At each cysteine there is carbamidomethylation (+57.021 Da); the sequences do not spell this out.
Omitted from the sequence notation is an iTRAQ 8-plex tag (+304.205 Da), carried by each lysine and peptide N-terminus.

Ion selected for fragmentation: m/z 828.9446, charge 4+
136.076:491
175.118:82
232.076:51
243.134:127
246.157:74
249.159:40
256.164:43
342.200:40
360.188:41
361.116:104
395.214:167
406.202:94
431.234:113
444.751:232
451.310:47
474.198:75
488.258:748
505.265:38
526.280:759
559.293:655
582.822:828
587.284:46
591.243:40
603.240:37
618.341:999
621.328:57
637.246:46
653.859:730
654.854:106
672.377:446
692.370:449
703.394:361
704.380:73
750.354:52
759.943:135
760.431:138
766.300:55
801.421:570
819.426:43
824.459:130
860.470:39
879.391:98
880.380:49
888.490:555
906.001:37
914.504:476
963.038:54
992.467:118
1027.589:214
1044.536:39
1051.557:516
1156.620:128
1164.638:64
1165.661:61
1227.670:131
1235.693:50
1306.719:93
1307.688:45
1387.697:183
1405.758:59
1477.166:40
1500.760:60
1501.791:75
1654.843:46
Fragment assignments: {"175.118": "y1", "246.157": "y2", "431.234": "y4", "488.258": "y5", "559.293": "y6", "672.377": "y7", "801.421": "y8", "914.504": "y9", "1027.589": "y10", "1156.620": "y11", "1227.670": "y12", "1387.697": "y13", "1500.760": "y14", "621.328": "b4", "692.370": "b5", "888.490": "b7", "1051.557": "b8", "1164.638": "b9", "1235.693": "b10", "1306.719": "b11", "1405.758": "b12", "232.076": "CA internal", "243.134": "LE internal", "256.164": "LAA internal", "342.200": "VLE internal", "361.116": "CAE internal", "474.198": "LCAE internal", "505.265": "VLEY internal", "136.076": "Y immonium"}
ID: MGAGAPVYLAAVLEYLCAEILELAGNAAR as its M+2 isotope
Chance of being right: 99%
Also possible: none found
Modified residues: only the fixed ones
Chemical formula: C141[13C]7H240N37[15N]O43S2
Monoisotopic mass: 3309.7408 Da
Explained intensity: 53%
Cleavages seen: 21 of 28
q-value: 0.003
Species: Phaeodactylum tricornutum

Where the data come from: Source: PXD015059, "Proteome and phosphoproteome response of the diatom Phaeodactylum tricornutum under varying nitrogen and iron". Organism of origin: Phaeodactylum tricornutum. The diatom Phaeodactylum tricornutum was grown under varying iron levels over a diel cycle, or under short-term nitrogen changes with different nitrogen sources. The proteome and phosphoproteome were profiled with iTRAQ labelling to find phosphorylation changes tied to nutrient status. Recorded for this sample: material: cells. Proteins were cut into peptides with trypsin. Instrument used: LTQ Orbitrap Velos.